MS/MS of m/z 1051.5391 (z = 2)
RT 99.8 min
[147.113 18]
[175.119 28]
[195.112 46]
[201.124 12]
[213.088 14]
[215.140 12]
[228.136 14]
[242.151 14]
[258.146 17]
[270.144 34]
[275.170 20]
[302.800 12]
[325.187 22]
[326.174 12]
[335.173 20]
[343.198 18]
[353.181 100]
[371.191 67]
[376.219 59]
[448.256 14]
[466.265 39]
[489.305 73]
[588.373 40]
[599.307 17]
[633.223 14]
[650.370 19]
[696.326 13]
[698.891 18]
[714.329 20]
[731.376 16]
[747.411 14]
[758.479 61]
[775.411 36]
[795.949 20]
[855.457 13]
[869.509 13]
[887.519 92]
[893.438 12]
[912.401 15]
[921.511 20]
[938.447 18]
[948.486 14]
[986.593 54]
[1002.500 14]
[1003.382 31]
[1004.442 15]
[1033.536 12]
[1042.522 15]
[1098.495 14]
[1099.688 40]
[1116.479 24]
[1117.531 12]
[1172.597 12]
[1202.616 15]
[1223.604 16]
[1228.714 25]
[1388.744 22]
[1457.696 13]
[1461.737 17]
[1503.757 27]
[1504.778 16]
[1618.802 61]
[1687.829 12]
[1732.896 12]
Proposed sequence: [Acetyl]-LGGTIDDC[Carbamidomethyl]ELVEGLVLTQK
Probability: 85%
Chemical formula: C90H152N22O33S; Matched intensity: 65%; Bond coverage: 15 of 18; From protein: T-complex protein 1 subunit delta (Cct4, P80315); Taxon: Mus musculus
Identified fragments: y1 = 147.113, y2 = 275.170, y3 = 376.219, y4 = 489.305, y5 = 588.373, y7 = 758.479, y8 = 887.519, y9 = 986.593, y10 = 1099.688, y11 = 1228.714, y12 = 1388.744, y13 = 1503.757, y14 = 1618.802, b3 = 270.144, b4 = 371.191, b6 = 599.307, b7 = 714.329, b10 = 1116.479, y2-NH3 = 258.146, y8-H2O = 869.509, b2-H2O = 195.112, b4-H2O = 353.181, b5-H2O = 466.265, b7-H2O = 696.326, b10-H2O = 1098.495, a3 = 242.151, a4 = 343.198, p-H2O 2+ = 1042.522, int. TI = 215.140

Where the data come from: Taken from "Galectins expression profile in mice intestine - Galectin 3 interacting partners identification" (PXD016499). The sample was sourced from Mus musculus. Conditions of this sample: strain: C57BL/6; material: jejunum enterocytes. The peptides come from proteins digested with trypsin. Peptide fragmentation: HCD.